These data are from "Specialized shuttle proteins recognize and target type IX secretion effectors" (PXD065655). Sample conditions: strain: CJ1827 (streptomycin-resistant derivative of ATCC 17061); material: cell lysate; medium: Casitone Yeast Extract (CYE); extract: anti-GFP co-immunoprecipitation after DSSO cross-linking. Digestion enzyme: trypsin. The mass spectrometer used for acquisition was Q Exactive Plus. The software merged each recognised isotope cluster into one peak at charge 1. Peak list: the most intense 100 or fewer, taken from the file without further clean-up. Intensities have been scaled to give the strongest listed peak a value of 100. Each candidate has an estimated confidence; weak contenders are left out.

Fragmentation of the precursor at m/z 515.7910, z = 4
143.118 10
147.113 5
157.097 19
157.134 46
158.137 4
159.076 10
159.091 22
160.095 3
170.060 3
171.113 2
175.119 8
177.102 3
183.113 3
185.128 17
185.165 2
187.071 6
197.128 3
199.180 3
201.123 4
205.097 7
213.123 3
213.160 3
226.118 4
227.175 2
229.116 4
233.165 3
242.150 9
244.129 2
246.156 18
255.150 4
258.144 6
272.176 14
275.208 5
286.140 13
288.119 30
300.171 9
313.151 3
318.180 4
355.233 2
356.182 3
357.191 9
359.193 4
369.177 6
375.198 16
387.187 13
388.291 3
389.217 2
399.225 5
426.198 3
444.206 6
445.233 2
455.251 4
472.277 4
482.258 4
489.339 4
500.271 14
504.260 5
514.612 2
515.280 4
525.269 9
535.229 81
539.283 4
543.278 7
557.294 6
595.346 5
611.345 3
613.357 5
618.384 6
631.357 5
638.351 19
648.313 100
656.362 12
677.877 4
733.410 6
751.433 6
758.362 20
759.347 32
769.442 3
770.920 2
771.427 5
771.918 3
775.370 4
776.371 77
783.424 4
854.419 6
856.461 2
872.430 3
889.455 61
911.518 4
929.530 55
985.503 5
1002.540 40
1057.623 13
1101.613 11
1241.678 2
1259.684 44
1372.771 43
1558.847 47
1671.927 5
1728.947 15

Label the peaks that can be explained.
147.113 -> y(1), 275.208 -> y(2), 388.291 -> y(3), 489.339 -> y(4), 618.384 -> y(5), 733.410 -> y(6), 929.530 -> y(8), 1057.623 -> y(9), 1259.684 -> y(11), 1372.771 -> y(12), 1558.847 -> y(13), 1671.927 -> y(14), 1728.947 -> y(15), 185.128 -> b(2), 389.217 -> b(4), 911.518 -> y(8)-H2O, 1241.678 -> y(11)-H2O, 677.877 -> y(12)-H2O^2, 770.920 -> y(13)-H2O^2, 856.461 -> y(15)-NH3^2, 157.134 -> a(2), 318.180 -> int. LFG, 357.191 -> int. GIW, 472.277 -> int. ETLK, 504.260 -> int. FGIW, 159.091 -> W immonium, 158.137 -> a(2) iso1, 160.095 -> W immonium iso1

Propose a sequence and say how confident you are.
ALFGIWLSDKPVDETLKK (0.99)

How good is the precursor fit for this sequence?
That is an error of -0.2 ppm, since the calculated m/z is 515.7911.

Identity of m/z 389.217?
m/z: 389.217 | Ion: b(4) | Description: the first 4 residues (ALFG), charge 1+

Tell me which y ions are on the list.
y1, y2, y3, y4, y5, y6, y8, y9, y11, y12, y13, y14 and y15.

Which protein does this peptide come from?
Chalcone isomerase-like (SAMN05444388_103442, A0A1M7D2B4), residues 169 to 186; the same sequence is also encoded elsewhere (other genes: 1).